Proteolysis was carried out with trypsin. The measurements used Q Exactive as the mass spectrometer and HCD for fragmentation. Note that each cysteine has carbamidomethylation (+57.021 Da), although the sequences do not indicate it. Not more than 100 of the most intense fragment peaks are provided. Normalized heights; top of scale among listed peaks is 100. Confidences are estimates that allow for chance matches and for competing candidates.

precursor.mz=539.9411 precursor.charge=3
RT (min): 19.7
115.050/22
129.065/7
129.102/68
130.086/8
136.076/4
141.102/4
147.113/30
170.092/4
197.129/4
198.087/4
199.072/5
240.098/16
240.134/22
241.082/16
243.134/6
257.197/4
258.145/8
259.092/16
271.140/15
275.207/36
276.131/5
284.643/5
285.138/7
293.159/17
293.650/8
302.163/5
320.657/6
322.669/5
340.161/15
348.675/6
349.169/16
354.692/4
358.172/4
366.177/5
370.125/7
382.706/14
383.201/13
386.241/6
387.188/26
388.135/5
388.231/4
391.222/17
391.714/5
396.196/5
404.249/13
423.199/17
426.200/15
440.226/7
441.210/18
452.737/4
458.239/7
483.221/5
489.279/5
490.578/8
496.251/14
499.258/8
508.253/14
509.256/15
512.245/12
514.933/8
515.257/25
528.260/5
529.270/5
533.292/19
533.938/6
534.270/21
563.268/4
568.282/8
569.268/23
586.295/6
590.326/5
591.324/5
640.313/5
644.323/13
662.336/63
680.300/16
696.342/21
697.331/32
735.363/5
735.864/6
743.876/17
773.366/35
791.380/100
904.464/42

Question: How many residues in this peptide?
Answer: 12 amino acid residues.

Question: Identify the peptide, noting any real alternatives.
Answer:
1. QSK(+114.04)QQLEEEEKK (very high)

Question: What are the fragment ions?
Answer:
m/z 147.113: y1+
m/z 275.207: y2+
m/z 404.249: y3+
m/z 533.292: y4+
m/z 662.336: y5+
m/z 791.380: y6+
m/z 396.196: y6++
m/z 904.464: y7+
m/z 452.737: y7++
m/z 458.239: b3+
m/z 586.295: b4+
m/z 293.650: b4++
m/z 129.102: y1-H2O+
m/z 130.086: y1-NH3+
m/z 257.197: y2-H2O+
m/z 386.241: y3-H2O+
m/z 258.145: y4-H2O++
m/z 644.323: y5-H2O+
m/z 322.669: y5-H2O++
m/z 773.366: y6-H2O+
m/z 387.188: y6-H2O++
m/z 508.253: y8-NH3++
m/z 198.087: b2-H2O+
m/z 199.072: b2-NH3+
m/z 440.226: b3-H2O+
m/z 441.210: b3-NH3+
m/z 568.282: b4-H2O+
m/z 569.268: b4-NH3+
m/z 284.643: b4-H2O++
m/z 285.138: b4-NH3++
m/z 696.342: b5-H2O+
m/z 697.331: b5-NH3+
m/z 348.675: b5-H2O++
m/z 349.169: b5-NH3++
m/z 533.938: precursor-H2O+++
m/z 534.270: precursor-NH3+++
m/z 241.082: int EE-H2O
m/z 243.134: int LE
m/z 259.092: int EE
m/z 370.125: int EEE-H2O
m/z 388.135: int EEE